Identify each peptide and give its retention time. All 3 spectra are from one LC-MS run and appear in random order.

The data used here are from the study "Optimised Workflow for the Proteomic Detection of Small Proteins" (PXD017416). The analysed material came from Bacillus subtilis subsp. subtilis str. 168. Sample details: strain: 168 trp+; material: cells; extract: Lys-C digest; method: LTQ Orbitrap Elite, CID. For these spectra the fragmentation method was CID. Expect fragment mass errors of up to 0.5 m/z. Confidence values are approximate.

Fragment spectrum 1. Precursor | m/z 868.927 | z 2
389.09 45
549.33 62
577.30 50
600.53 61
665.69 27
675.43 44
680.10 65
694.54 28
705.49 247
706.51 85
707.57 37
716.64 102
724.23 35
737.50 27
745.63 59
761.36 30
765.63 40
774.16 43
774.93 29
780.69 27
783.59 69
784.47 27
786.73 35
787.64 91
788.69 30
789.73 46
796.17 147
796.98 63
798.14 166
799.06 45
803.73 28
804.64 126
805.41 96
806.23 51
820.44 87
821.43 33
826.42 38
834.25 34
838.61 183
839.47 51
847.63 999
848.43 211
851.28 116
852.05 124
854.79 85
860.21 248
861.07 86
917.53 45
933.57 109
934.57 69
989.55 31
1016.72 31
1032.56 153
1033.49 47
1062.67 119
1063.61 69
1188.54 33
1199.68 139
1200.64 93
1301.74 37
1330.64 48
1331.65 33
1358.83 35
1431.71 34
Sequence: [+43.0058]-VYTMHEIDRLGMTK
Match confidence: 90%
Explained peaks:
389.09 45 ?
549.33 62 y5
577.30 50 ?
600.53 61 y10++
665.69 27 ?
675.43 44 b5
680.10 65 ?
694.54 28 ?
705.49 247 y6
706.51 85 y6 isotope
707.57 37 ?
716.64 102 y12++
724.23 35 ?
737.50 27 ?
745.63 59 ?
761.36 30 ?
765.63 40 ?
774.16 43 ?
774.93 29 ?
780.69 27 ?
783.59 69 ?
784.47 27 ?
786.73 35 ?
787.64 91 ?
788.69 30 ?
789.73 46 ?
796.17 147 b13++
796.98 63 ?
798.14 166 y13++
799.06 45 ?
803.73 28 ?
804.64 126 ?
805.41 96 ?
806.23 51 ?
820.44 87 y7
821.43 33 y7 isotope
826.42 38 ?
834.25 34 ?
838.61 183 ?
839.47 51 ?
847.63 999 ?
848.43 211 ?
851.28 116 ?
852.05 124 ?
854.79 85 ?
860.21 248 parent-H2O++
861.07 86 ?
917.53 45 b7
933.57 109 y8
934.57 69 y8 isotope
989.55 31 ?
1016.72 31 ?
1032.56 153 b8
1033.49 47 b8 isotope
1062.67 119 y9
1063.61 69 y9 isotope
1188.54 33 b9
1199.68 139 y10
1200.64 93 y10 isotope
1301.74 37 b10
1330.64 48 ?
1331.65 33 ?
1358.83 35 b11
1431.71 34 y12
RT: 87.8 min

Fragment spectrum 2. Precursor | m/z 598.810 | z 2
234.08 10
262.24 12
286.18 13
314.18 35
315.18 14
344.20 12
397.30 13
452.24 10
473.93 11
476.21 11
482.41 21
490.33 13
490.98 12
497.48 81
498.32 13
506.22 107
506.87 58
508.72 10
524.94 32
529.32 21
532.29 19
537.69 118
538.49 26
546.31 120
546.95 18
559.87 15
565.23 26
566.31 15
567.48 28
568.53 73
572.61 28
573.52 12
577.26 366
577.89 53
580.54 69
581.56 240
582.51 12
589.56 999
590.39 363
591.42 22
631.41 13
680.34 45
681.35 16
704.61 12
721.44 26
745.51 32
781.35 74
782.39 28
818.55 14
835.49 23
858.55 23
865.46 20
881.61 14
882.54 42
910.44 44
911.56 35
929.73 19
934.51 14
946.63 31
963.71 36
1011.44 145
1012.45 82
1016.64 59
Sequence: [+43.0058]-HSALRLNQQS
Match confidence: 85%
Other candidates: anything else, 15%
Explained peaks:
234.08 10 ?
262.24 12 ?
286.18 13 ?
314.18 35 ?
315.18 14 ?
344.20 12 ?
397.30 13 ?
452.24 10 ?
473.93 11 ?
476.21 11 ?
482.41 21 ?
490.33 13 ?
490.98 12 ?
497.48 81 ?
498.32 13 ?
506.22 107 ?
506.87 58 ?
508.72 10 ?
524.94 32 ?
529.32 21 ?
532.29 19 ?
537.69 118 b9-H2O++
538.49 26 ?
546.31 120 b9++
546.95 18 ?
559.87 15 ?
565.23 26 ?
566.31 15 ?
567.48 28 ?
568.53 73 ?
572.61 28 ?
573.52 12 ?
577.26 366 ?
577.89 53 ?
580.54 69 a5
581.56 240 ?
582.51 12 ?
589.56 999 y5
590.39 363 ?
591.42 22 ?
631.41 13 ?
680.34 45 ?
681.35 16 ?
704.61 12 ?
721.44 26 b6
745.51 32 y6
781.35 74 ?
782.39 28 ?
818.55 14 ?
835.49 23 b7
858.55 23 y7
865.46 20 ?
881.61 14 ?
882.54 42 ?
910.44 44 ?
911.56 35 ?
929.73 19 ?
934.51 14 ?
946.63 31 b8-NH3
963.71 36 b8
1011.44 145 ?
1012.45 82 ?
1016.64 59 y9
RT: 30.0 min

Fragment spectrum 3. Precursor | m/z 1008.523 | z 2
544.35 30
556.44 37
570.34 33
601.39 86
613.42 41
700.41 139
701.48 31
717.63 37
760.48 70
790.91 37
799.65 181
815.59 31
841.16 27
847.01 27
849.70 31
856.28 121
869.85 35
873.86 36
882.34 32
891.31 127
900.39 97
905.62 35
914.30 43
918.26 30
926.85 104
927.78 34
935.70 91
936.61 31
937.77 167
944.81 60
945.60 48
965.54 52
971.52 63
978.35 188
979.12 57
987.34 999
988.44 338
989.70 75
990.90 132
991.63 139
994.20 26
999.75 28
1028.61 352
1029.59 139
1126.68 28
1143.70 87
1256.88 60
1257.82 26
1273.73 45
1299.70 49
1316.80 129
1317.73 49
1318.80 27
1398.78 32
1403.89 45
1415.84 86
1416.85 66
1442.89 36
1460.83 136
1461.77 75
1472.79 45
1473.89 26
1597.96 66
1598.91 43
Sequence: [+43.0058]-VYIHGFLDGRDVGPQTAK
Match confidence: 90%
Explained peaks:
544.35 30 y5
556.44 37 b4
570.34 33 ?
601.39 86 y6
613.42 41 b5
700.41 139 y7
701.48 31 y7 isotope
717.63 37 ?
760.48 70 b6
790.91 37 ?
799.65 181 y15++
815.59 31 y8
841.16 27 ?
847.01 27 ?
849.70 31 ?
856.28 121 y16++
869.85 35 ?
873.86 36 ?
882.34 32 ?
891.31 127 ?
900.39 97 ?
905.62 35 ?
914.30 43 ?
918.26 30 ?
926.85 104 ?
927.78 34 ?
935.70 91 b17++
936.61 31 ?
937.77 167 y17++
944.81 60 ?
945.60 48 ?
965.54 52 ?
971.52 63 ?
978.35 188 ?
979.12 57 ?
987.34 999 ?
988.44 338 ?
989.70 75 ?
990.90 132 ?
991.63 139 ?
994.20 26 ?
999.75 28 parent-H2O++
1028.61 352 y10
1029.59 139 y10 isotope
1126.68 28 y11-NH3
1143.70 87 y11
1256.88 60 y12
1257.82 26 y12 isotope
1273.73 45 ?
1299.70 49 b11-NH3
1316.80 129 b11
1317.73 49 b11 isotope
1318.80 27 ?
1398.78 32 b12-NH3
1403.89 45 y13
1415.84 86 b12
1416.85 66 b12 isotope
1442.89 36 y14-H2O
1460.83 136 y14
1461.77 75 y14 isotope
1472.79 45 b13
1473.89 26 b13 isotope
1597.96 66 y15
1598.91 43 y15 isotope
RT: 97.3 min